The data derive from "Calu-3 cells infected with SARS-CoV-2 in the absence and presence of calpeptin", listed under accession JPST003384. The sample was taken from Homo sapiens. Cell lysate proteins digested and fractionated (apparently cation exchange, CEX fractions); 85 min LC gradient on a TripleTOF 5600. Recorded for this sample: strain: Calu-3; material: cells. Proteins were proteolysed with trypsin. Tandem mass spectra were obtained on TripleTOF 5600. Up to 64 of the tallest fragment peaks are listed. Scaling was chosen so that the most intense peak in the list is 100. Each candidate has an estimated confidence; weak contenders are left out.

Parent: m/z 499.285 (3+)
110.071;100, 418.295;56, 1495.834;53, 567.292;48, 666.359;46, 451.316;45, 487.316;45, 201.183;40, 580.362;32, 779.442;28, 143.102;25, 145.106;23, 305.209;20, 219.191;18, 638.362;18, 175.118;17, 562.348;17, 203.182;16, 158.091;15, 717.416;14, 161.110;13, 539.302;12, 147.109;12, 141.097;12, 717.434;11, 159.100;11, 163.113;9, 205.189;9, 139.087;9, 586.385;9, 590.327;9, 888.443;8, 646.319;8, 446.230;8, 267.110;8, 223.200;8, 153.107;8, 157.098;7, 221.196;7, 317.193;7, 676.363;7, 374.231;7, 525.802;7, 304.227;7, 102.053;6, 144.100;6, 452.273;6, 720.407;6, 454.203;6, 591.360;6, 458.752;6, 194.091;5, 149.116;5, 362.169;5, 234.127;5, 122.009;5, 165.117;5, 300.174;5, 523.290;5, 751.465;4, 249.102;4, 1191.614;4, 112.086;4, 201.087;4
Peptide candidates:
- [+304.2054]-NVGRYREAAR (prob. 0.90)
Matched intensity: 17% | Species: Homo sapiens | Observed mass: 1494.833 Da | Stretches of unproven order: V2-R6
Peak annotations:
* 1495.834 = parent
* 305.209 = tag ion
* 175.118 = y1
* 158.091 = y1-NH3
* 539.302 = y9(2+)
* 159.100 = y3(2+)
* 590.327 = b7(2+)
* 446.230 = y4
* 317.193 = y3
* 525.802 = b6(2+)
* 102.053 = imm(E)
* 112.086 = imm(R-NH3)